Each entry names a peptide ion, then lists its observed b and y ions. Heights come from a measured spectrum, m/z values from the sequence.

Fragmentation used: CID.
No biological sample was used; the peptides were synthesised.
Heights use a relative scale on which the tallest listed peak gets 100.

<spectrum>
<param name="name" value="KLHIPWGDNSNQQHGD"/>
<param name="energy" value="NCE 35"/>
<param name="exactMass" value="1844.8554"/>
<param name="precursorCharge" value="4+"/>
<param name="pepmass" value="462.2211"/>
<x>134.04 191.07 197.13 228.60 242.19 246.67 259.16 278.17 292.62 295.19 316.51 328.13 349.65 354.52 379.25 383.53 388.23 393.16 421.55 456.18 474.26 492.33 506.92 507.70 531.28 535.57 536.21 552.61 574.80 584.24 589.38 629.25 631.82 677.77 695.85 698.29 734.32 775.46 785.32 828.41 832.48 899.36 947.51 1014.39 1071.41</x>
<I>5 15 2 6 3 11 2 1 30 5 4 25 43 8 23 35 13 34 88 1 41 33 4 14 94 22 12 17 58 100 15 38 42 4 6 23 2 1 4 1 1 1 1 1 1</I>
<ann>"y1" "y2" "b5^3+" "y4^2+" "b2" "b4^2+" "b6^3+" "b7^3+" "y5^2+" "b5^2+" "b8^3+" "y3" "y6^2+" "b9^3+" "b3" "b10^3+" "b6^2+" "y7^2+" "b11^3+" "y4" "b8^2+" "b4" "b13^3+" "y9^2+" "b9^2+" "y14^3+" "y10^2+" "b14^3+" "b10^2+" "y5" "b5" "y11^2+" "b11^2+" "y12^2+" "b12^2+" "y6" "y13^2+" "b6" "y7" "b14^2+" "b7" "y8" "b8" "y9" "y10"</ann>
</spectrum>

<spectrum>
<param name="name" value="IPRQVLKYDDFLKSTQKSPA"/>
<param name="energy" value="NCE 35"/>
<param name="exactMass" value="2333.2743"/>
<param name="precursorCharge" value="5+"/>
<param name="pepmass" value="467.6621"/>
<x>184.13 187.11 211.14 248.16 265.65 274.14 279.19 297.69 316.17 333.54 354.23 367.25 369.54 371.89 402.23 407.89 410.23 418.28 423.74 446.23 459.25 480.28 495.30 496.95 500.58 530.29 543.28 553.81 568.65 580.98 594.37 602.34 611.33 614.00 614.84 631.34 668.84 688.37 707.46 708.72 716.73 718.37 744.91 750.37 814.42 835.55 846.47 852.48 870.96 903.00 920.50 967.03 998.61 1228.67 1375.74</x>
<I>1 21 3 4 1 9 1 9 3 2 4 4 17 19 20 1 40 7 39 20 27 45 6 6 13 13 16 51 5 37 21 18 29 16 100 7 5 27 4 4 2 10 14 18 3 1 2 1 1 1 2 1 1 1 1</I>
<ann>"b3^2+" "y2" "b2" "b4^2+" "y5^2+" "y3" "b7^3+" "b5^2+" "y6^2+" "b8^3+" "b6^2+" "b3" "y10^3+" "b9^3+" "y4" "y11^3+" "b10^3+" "b7^2+" "y8^2+" "y12^3+" "b11^3+" "y9^2+" "b4" "b12^3+" "y13^3+" "y5" "y14^3+" "y10^2+" "b14^3+" "y15^3+" "b5" "b15^3+" "y11^2+" "y16^3+" "b10^2+" "y6" "y12^2+" "b11^2+" "b6" "y18^3+" "b18^3+" "y7" "b12^2+" "y13^2+" "y14^2+" "b7" "y8" "b14^2+" "y15^2+" "b15^2+" "y16^2+" "b16^2+" "b8" "b10" "b11"</ann>
</spectrum>

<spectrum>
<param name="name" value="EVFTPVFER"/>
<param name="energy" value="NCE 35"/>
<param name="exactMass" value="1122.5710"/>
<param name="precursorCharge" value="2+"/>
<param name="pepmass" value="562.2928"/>
<x>175.12 229.12 275.65 304.16 324.18 374.70 376.19 448.24 451.23 477.23 497.77 550.30 574.29 647.35 673.36 748.40 820.42 895.47 949.47 994.54</x>
<I>1 5 1 4 5 6 2 6 10 7 1 2 1 100 1 11 1 17 1 1</I>
<ann>"y1" "b2" "y4^2+" "y2" "y5^2+" "y6^2+" "b3" "y7^2+" "y3" "b4" "y8^2+" "y4" "b5" "y5" "b6" "y6" "b7" "y7" "b8" "y8"</ann>
</spectrum>

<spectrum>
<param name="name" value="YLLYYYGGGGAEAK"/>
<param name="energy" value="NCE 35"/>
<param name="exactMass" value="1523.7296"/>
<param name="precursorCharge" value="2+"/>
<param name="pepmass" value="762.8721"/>
<x>218.15 277.15 347.19 390.24 405.19 418.23 475.25 486.72 532.27 553.30 568.26 589.29 624.80 646.32 681.34 716.37 809.38 879.43 936.45 972.44 993.47 1050.49 1107.51 1135.51 1178.55 1248.59 1307.59 1361.67 1378.63</x>
<I>1 27 3 26 1 2 5 1 8 22 1 18 23 62 2 36 84 35 8 100 6 4 3 79 6 41 11 1 8</I>
<ann>"y2" "b2" "y3" "b3" "y9^2+" "y4" "y5" "y10^2+" "y6" "b4" "y11^2+" "y7" "y12^2+" "y8" "y13^2+" "b5" "y9" "b6" "b7" "y10" "b8" "b9" "b10" "y11" "b11" "y12" "b12" "y13" "b13"</ann>
</spectrum>

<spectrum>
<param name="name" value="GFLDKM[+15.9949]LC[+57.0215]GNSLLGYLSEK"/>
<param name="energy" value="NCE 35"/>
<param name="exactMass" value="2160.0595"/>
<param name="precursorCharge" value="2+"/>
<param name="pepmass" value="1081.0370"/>
<x>318.18 363.19 433.21 476.27 505.28 519.74 561.30 562.30 620.28 639.33 670.83 696.36 708.34 727.37 733.36 761.87 809.44 821.42 843.40 864.94 922.45 922.52 943.46 978.99 981.45 1007.98 1009.56 1038.47 1123.60 1152.52 1180.62 1239.55 1340.65 1352.63 1453.74 1465.72 1522.74 1600.77 1685.80 1728.87 1798.89 1843.89 1885.92</x>
<I>2 20 9 41 2 2 13 5 2 19 3 88 16 2 6 4 48 30 12 100 66 66 11 24 60 22 47 26 23 19 73 11 83 27 58 54 9 51 44 3 34 4 7</I>
<ann>"b3" "y3" "b4" "y4" "y9^2+" "b9^2+" "b5" "y10^2+" "b11^2+" "y5" "y12^2+" "y6" "b6" "y13^2+" "b13^2+" "b14^2+" "y7" "b7" "b15^2+" "y15^2+" "y16^2+" "y8" "b17^2+" "y17^2+" "b8" "b18^2+" "y9" "b9" "y10" "b10" "y11" "b11" "y12" "b12" "y13" "b13" "b14" "y14" "b15" "y15" "b16" "y16" "b17"</ann>
</spectrum>

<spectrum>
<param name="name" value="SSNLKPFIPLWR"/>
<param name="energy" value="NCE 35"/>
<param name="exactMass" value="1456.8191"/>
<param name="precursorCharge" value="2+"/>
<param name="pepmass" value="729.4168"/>
<x>289.11 314.18 361.20 402.20 416.25 444.25 464.77 474.28 528.82 530.29 571.34 585.36 627.35 642.36 642.38 684.42 685.90 774.41 831.49 887.50 928.54 984.55 1056.64 1097.64 1169.72 1283.71 1283.76</x>
<I>7 1 1 13 1 1 1 1 5 1 10 1 1 3 3 2 1 1 2 4 100 1 8 1 1 1 1</I>
<ann>"b3" "b6^2+" "y2" "b4" "y6^2+" "b8^2+" "y7^2+" "y3" "y8^2+" "b5" "y4" "y9^2+" "b6" "b11^2+" "y10^2+" "y5" "y11^2+" "b7" "y6" "b8" "y7" "b9" "y8" "b10" "y9" "b11" "y10"</ann>
</spectrum>

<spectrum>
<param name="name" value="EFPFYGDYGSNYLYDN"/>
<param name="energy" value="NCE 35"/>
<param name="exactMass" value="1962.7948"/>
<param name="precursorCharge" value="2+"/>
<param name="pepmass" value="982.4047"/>
<x>277.12 374.17 411.15 521.24 524.24 684.30 687.30 741.32 801.34 856.35 888.37 945.39 1019.41 1076.44 1108.46 1163.47 1223.49 1277.51 1280.51 1440.57 1443.57 1553.66 1590.64 1687.69 1716.72 1831.75 1834.76</x>
<I>1 3 57 23 32 44 32 12 29 38 23 100 100 26 36 29 16 36 56 60 50 92 2 1 43 9 1</I>
<ann>"b2" "b3" "y3" "b4" "y4" "b5" "y5" "b6" "y6" "b7" "y7" "y8" "b8" "b9" "y9" "b10" "y10" "b11" "y11" "b12" "y12" "b13" "y13" "y14" "b14" "b15" "y15"</ann>
</spectrum>

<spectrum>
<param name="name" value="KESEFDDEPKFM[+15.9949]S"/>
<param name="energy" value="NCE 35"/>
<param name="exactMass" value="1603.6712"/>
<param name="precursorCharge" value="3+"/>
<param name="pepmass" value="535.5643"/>
<x>173.09 237.61 253.09 258.14 311.15 313.15 345.18 368.66 377.68 400.15 426.17 435.19 474.22 490.70 528.25 539.22 566.24 603.27 621.29 625.30 674.27 676.80 736.31 738.80 750.32 754.34 851.34 869.37 980.38 984.40 1077.44 1131.47 1205.53</x>
<I>1 1 1 2 1 20 2 7 2 1 21 5 16 78 1 1 1 7 11 44 6 24 20 7 100 3 19 2 18 1 1 1 1</I>
<ann>"b3^2+" "b4^2+" "y2" "b2" "b5^2+" "y5^2+" "b3" "b6^2+" "y6^2+" "y3" "b7^2+" "y7^2+" "b4" "b8^2+" "y4" "b9^2+" "y9^2+" "b10^2+" "b5" "y5" "y11^2+" "b11^2+" "b6" "y12^2+" "b12^2+" "y6" "b7" "y7" "b8" "y8" "b9" "y9" "b10"</ann>
</spectrum>

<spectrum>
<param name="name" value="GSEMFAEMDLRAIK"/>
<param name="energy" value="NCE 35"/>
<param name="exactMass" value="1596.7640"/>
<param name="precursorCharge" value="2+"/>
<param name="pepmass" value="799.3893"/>
<x>260.20 274.10 331.23 405.14 423.75 487.34 488.27 523.79 552.21 597.32 600.42 623.25 634.28 662.84 669.79 715.45 726.34 727.36 752.29 770.88 846.49 883.33 975.53 998.36 1046.57 1111.44 1193.63 1267.54 1324.68 1338.58 1451.67 1453.72</x>
<I>3 7 8 7 1 16 6 9 9 18 93 8 15 30 14 37 4 22 12 12 59 7 68 15 100 4 49 21 8 35 47 3</I>
<ann>"y2" "b3" "y3" "b4" "y7^2+" "y4" "y8^2+" "y9^2+" "b5" "y10^2+" "y5" "b6" "b11^2+" "y11^2+" "b12^2+" "y6" "b13^2+" "y12^2+" "b7" "y13^2+" "y7" "b8" "y8" "b9" "y9" "b10" "y10" "b11" "y11" "b12" "b13" "y12"</ann>
</spectrum>

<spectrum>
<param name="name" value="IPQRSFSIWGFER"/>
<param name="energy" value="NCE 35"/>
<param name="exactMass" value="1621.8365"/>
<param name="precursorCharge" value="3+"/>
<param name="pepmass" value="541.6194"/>
<x>175.12 211.14 226.12 248.16 254.63 291.67 304.16 339.20 347.67 365.21 404.21 408.72 447.73 451.23 465.26 495.30 508.25 521.26 558.30 582.34 586.81 642.83 660.35 694.33 706.86 724.87 729.40 755.38 807.41 816.44 894.45 929.52 1041.52 1115.60 1128.55 1172.62</x>
<I>2 3 2 1 1 1 3 35 25 6 8 23 3 43 25 3 99 3 31 1 10 4 2 91 38 3 6 100 5 27 7 32 1 1 1 1</I>
<ann>"y1" "b2" "y3^2+" "b4^2+" "y4^2+" "b5^2+" "y2" "b3" "y5^2+" "b6^2+" "y6^2+" "b7^2+" "y7^2+" "y3" "b8^2+" "b4" "y4" "y8^2+" "b9^2+" "b5" "b10^2+" "y10^2+" "b11^2+" "y5" "y11^2+" "b12^2+" "b6" "y12^2+" "y6" "b7" "y7" "b8" "y8" "b9" "y9" "b10"</ann>
</spectrum>

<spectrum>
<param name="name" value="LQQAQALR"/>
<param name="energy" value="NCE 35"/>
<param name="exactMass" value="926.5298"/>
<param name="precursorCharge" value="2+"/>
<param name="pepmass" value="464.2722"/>
<x>175.12 242.15 244.15 279.67 288.20 343.70 359.24 370.21 407.73 441.25 487.30 558.34 569.30 640.34 686.39 753.43 814.45</x>
<I>5 34 1 1 5 2 10 9 8 5 9 25 3 3 100 5 1</I>
<ann>"y1" "b2" "y4^2+" "y5^2+" "y2" "y6^2+" "y3" "b3" "y7^2+" "b4" "y4" "y5" "b5" "b6" "y6" "b7" "y7"</ann>
</spectrum>

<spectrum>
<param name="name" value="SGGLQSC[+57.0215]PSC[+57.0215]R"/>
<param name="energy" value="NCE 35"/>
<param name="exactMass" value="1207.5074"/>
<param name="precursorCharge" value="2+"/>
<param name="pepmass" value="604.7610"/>
<x>175.12 202.08 315.17 335.15 340.14 422.18 443.22 447.68 504.22 519.23 530.26 532.73 561.24 679.27 690.29 766.30 787.34 874.37 894.36 1007.44 1034.40 1064.46</x>
<I>2 4 11 6 1 3 13 5 9 100 9 11 5 31 28 61 1 5 37 1 8 1</I>
<ann>"y1" "b3" "b4" "y2" "y5^2+" "y3" "b5" "y7^2+" "y8^2+" "y4" "b6" "y9^2+" "y10^2+" "y5" "b7" "y6" "b8" "b9" "y7" "y8" "b10" "y9"</ann>
</spectrum>

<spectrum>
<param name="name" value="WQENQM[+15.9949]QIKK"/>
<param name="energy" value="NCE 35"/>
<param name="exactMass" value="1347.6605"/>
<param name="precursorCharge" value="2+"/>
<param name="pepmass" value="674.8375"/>
<x>275.21 315.15 332.20 388.29 444.19 453.25 516.35 517.77 558.23 581.80 601.78 663.39 686.29 791.44 833.32 905.49 961.38 1034.53 1074.47 1162.59 1202.56</x>
<I>13 30 1 8 17 6 9 14 7 16 12 17 4 11 6 41 7 100 23 4 14</I>
<ann>"y2" "b2" "y5^2+" "y3" "b3" "y7^2+" "y4" "y8^2+" "b4" "y9^2+" "b9^2+" "y5" "b5" "y6" "b6" "y7" "b7" "y8" "b8" "y9" "b9"</ann>
</spectrum>

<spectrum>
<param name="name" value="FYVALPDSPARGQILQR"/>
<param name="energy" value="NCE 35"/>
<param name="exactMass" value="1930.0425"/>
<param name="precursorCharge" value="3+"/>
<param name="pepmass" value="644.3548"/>
<x>265.18 303.18 311.14 329.21 410.21 416.26 471.29 481.24 519.81 529.35 563.33 594.33 609.32 657.40 669.37 691.38 701.86 714.43 725.91 758.40 761.43 806.41 810.96 870.53 878.97 892.49 893.44 941.56 990.49 1038.62 1061.53 1125.65 1217.63</x>
<I>1 1 14 1 6 1 1 6 1 2 7 23 5 1 100 1 2 2 13 1 59 1 72 1 1 3 2 1 1 1 1 1 1</I>
<ann>"y4^2+" "y2" "b2" "y5^2+" "b3" "y3" "y8^2+" "b4" "y9^2+" "y4" "y10^2+" "b5" "b11^2+" "y5" "y12^2+" "b6" "b13^2+" "y6" "y13^2+" "b14^2+" "y14^2+" "b7" "y15^2+" "y7" "b16^2+" "y16^2+" "b8" "y8" "b9" "y9" "b10" "y10" "b11"</ann>
</spectrum>